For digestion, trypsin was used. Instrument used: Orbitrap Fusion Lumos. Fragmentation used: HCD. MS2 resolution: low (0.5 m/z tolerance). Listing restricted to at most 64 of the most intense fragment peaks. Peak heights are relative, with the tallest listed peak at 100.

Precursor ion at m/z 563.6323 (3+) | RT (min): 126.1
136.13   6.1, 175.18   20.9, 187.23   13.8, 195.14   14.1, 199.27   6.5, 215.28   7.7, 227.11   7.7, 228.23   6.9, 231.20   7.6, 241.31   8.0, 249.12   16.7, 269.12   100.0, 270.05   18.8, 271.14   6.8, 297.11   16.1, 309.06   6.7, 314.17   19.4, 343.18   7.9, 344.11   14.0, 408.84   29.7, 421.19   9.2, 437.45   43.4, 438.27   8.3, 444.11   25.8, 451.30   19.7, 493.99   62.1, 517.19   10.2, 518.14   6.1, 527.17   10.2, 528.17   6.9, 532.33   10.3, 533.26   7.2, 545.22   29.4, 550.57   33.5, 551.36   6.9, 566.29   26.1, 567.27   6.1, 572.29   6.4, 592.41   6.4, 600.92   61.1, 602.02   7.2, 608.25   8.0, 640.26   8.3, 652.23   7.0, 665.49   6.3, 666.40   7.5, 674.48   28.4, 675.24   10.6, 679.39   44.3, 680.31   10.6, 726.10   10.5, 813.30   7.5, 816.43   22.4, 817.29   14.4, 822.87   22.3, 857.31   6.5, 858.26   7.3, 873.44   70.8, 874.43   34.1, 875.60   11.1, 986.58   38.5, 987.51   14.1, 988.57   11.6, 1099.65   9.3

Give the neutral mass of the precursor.
With 1.00728 as the proton mass, (m/z − 1.00728) × 3 = 1687.875 Da.

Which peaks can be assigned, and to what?
y1 at 175.18, y3 at 451.30, y4 at 566.29, y5 at 679.39, y8 at 986.58, y8 2+ at 493.99, y9 at 1099.65, y9 2+ at 550.57, y10 2+ at 600.92, y11 2+ at 674.48, y11-H2O 2+ at 665.49, b4-H2O at 572.29, a2 at 314.17, y6 2+ or b6 2+ at 408.84, y7 2+ or b7 2+ at 437.45, y6 or b6 at 816.43, y7 or b7 at 873.44, imm(Y) at 136.13, y4 iso1 at 567.27, y5 iso1 at 680.31, y8 iso1 at 987.51

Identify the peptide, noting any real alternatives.
C(+125.05)LFTLLGHLDYIR, high, 99%

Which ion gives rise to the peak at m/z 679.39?
Peak m/z 679.39 -> y5: the last 5 residues (LDYIR), charge 1+.

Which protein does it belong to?
Coatomer subunit alpha (COPA, P53621, Homo sapiens), residues 85 to 97 (other genes whose proteins hold it: 1).

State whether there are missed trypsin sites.
None.